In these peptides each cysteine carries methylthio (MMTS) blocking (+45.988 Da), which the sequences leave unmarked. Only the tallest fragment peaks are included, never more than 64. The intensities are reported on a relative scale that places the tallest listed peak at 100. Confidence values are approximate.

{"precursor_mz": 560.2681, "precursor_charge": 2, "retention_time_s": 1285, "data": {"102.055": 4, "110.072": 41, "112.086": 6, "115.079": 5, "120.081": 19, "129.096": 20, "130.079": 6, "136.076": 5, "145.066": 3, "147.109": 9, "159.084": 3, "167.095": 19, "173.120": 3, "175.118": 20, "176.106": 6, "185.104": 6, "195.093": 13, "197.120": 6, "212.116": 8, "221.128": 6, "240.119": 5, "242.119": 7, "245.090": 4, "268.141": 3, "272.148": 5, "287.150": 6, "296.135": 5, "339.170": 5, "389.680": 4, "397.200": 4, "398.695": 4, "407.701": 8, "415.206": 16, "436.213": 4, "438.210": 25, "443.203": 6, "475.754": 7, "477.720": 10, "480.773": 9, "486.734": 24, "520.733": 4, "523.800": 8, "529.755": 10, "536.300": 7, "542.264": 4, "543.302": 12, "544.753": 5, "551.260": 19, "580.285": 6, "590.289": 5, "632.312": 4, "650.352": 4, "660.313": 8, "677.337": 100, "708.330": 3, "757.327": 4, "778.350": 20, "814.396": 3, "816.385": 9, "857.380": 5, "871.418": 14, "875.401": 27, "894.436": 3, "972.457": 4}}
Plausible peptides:
* FTGHPYQNR: 99%
Molecular formula: C50H70N16O14 | Protein match: T-cell leukemia homeobox protein 1 (TLX1, O93366) | Residues: 155-163 | Taxon: Gallus gallus | Order not fixed by the main ion series: Y6-N8
Matched peaks: 110.072 imm(H); 112.086 imm(R-NH3); 120.081 imm(F); 136.076 imm(Y); 175.118 y1; 221.128 a2; 296.135 internal-TGH; 339.170 y5++; 407.701 y6++; 415.206 a4; 436.213 y7++; 443.203 b4; 486.734 y8++; 551.260 p-H2O++; 580.285 y4; 660.313 y5-NH3; 677.337 y5; 814.396 y6; 871.418 y7; 972.457 y8

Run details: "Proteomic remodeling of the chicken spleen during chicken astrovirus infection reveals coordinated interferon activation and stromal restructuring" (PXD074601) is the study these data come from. Material from Gallus gallus was analysed. Conditions of this sample: strain: specific-pathogen-free White Leghorn; material: spleen; time: 4 days post-infection. The sample was digested using trypsin. Note that the instrument was Q Exactive.